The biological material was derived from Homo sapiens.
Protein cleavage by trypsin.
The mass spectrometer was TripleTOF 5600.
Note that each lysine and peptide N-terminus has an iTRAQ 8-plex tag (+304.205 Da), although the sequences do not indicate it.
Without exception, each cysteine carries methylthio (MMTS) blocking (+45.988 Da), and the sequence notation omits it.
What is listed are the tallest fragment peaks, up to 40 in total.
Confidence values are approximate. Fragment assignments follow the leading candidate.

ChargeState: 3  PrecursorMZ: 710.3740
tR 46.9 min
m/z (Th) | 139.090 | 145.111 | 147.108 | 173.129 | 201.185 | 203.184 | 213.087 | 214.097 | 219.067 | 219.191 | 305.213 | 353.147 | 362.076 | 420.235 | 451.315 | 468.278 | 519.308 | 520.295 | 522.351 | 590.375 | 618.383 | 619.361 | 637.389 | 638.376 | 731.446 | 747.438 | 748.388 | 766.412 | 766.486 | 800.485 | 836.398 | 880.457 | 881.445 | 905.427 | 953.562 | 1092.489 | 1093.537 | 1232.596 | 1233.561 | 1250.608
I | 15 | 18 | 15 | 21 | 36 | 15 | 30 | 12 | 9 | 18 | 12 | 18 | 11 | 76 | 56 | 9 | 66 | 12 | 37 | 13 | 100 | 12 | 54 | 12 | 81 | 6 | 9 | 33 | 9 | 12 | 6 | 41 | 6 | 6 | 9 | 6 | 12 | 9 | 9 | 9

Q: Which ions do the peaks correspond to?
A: 451.32 y1 +K; 522.35 y2 +A; 637.39 y3 +D; 766.41 y4 +E; 420.24 b1 +D; 519.31 b2 +V; 618.38 b3 +V; 731.45 b4 +I; 880.46 b5 +C; 1250.61 b9; 619.36 y3-H2O; 1232.60 b9-H2O; 590.38 a3; 213.09 internal-PD; 305.21 intact tag

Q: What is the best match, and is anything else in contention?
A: DVVICPDASLEDAK (0.99)

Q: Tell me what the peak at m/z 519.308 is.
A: m/z 519.308 is due to b2, that is, the first 2 residues (DV), charge 1+.

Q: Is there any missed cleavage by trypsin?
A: The peptide contains none.

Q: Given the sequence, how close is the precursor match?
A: Error in ppm: -0.2 (calculated m/z 710.3741).